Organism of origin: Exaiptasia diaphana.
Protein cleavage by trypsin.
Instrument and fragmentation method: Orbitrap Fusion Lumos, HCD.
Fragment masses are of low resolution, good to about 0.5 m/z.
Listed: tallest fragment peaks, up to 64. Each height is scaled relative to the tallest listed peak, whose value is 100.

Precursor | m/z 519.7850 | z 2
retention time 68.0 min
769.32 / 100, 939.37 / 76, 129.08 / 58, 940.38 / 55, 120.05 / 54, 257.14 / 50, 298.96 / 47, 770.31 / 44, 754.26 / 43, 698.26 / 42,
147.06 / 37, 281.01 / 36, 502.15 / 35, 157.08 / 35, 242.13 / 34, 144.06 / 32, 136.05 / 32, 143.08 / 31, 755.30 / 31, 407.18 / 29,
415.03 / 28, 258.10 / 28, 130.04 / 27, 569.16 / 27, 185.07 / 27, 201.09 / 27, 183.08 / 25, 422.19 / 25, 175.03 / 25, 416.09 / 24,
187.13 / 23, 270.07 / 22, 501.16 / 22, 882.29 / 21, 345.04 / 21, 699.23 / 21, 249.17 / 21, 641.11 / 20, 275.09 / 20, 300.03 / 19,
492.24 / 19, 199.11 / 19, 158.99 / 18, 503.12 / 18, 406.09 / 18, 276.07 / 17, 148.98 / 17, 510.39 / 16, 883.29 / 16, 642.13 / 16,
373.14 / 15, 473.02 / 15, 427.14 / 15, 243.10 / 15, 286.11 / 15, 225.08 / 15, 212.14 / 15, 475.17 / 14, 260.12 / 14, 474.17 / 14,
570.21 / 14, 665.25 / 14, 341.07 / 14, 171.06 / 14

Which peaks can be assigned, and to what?
| m/z | ion |
|---|---|
| 147.06 | y1 +K |
| 275.09 | y2 +Q |
| 422.19 | y3 +F |
| 569.16 | y4 +F |
| 698.26 | y5 +E |
| 769.32 | y6 +A |
| 882.29 | y7 +L |
| 939.37 | y8 +G |
| 157.08 | b2 +VG |
| 270.07 | b3 +L |
| 341.07 | b4 +A |
| 257.14 | y2-18 |
| 129.08 | a2 |
| 242.13 | a3 |
| 120.05 | immonium F |
| 699.23 | y5 13C |
| 770.31 | y6 13C |
| 940.38 | y8 13C |

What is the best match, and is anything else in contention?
{"VGLAEFFQK": "confident"}

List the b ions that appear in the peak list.
b2, b3 and b4.

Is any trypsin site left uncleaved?
Zero.